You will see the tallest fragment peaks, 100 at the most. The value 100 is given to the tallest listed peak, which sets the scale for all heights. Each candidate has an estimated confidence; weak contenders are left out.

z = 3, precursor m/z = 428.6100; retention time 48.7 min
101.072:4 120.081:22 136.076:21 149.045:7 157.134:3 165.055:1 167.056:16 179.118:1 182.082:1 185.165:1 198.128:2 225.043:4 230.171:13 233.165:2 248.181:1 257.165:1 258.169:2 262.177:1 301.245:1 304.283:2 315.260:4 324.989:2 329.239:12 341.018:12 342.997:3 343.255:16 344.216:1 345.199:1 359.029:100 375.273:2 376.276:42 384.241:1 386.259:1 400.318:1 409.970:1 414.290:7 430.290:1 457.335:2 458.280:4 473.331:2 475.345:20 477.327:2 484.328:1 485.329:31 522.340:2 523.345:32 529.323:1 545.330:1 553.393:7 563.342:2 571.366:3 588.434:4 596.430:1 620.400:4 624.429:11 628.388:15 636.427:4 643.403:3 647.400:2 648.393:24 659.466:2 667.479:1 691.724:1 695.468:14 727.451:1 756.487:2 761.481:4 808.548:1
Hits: {"[TMT6plex]-IAAYLFK[TMT6plex]": "99%"}
PTMs: a TMT 6/10/11-plex tag on the N-terminus and a TMT 6/10/11-plex tag on K7; Theoretical neutral mass: 1282.8055 Da; Backbone bonds with an ion: 6 of 6; Protein match: Clathrin heavy chain 1 (Cltc, P11442); Residues: 1510-1516; Protein's organism: Rattus norvegicus
Peak labels: F immonium = 120.081, Y immonium = 136.076, cleaved tag = 230.171, y2^2 = 262.177, a1 = 315.260, b1 = 343.255, y1 = 376.276, b2 = 414.290, a3 = 457.335, b3 = 485.329, y2 = 523.345, a4 = 620.400, y3 = 636.427, b4 = 648.393, b5 = 761.481

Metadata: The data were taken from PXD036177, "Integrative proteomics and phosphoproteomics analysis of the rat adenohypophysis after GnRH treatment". Sample: Rattus norvegicus. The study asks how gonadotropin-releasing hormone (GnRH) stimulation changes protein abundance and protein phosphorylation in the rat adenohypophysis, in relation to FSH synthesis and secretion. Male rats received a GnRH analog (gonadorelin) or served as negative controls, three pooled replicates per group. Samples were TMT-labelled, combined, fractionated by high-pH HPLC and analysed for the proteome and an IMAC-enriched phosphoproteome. Sample conditions: material: adenohypophysis; multiplexed conditions: negative control and GnRH (gonadorelin) treated. The protein sample was treated with trypsin for digestion. MS2 spectra: HCD, acquired on Q Exactive HF.